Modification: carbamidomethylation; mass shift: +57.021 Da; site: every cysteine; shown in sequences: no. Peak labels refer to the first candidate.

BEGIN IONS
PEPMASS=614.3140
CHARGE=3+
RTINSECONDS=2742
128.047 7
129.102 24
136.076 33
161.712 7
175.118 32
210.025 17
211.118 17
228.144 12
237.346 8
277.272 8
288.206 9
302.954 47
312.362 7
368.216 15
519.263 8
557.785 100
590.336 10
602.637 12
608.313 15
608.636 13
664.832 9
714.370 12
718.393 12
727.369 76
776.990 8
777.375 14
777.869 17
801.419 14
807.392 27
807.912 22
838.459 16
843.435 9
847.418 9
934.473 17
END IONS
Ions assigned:
* 175.12 = y1
* 288.21 = y2
* 368.22 = y5^2
* 557.79 = y8^2
* 664.83 = y10^2
* 714.37 = y11^2
* 807.39 = y13^2
* 228.14 = b2
* 727.37 = b7
* 777.38 = b13^2
* 590.34 = y4-NH3
* 718.39 = y5-NH3
* 934.47 = y7-NH3
* 211.12 = b2-NH3
* 608.31 = precursor-H2O^3
* 608.64 = precursor-NH3^3
* 136.08 = immonium Y
Proposed sequence: ARGEVVDYSEQYRIR (confidence 99%)
Molecular formula: C79H125N25O26
Error: -1.4 ppm
Intensity explained: 64%
Bonds covered: 7 of 14
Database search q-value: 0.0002
Protein: Histone acetyltransferase KAT6A (KAT6A, Q92794)
Position in protein: 426-440
Protein's organism: Homo sapiens

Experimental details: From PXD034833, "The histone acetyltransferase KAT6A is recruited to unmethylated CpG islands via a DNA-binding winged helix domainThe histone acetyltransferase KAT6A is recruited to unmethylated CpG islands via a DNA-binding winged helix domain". Biological source: Homo sapiens. Experimental condition: strain: HEK293; material: cells; extract: FLAG immunoprecipitation. The digesting enzyme was trypsin. Mass spectrometer: Q Exactive HF. Fragmentation method: HCD.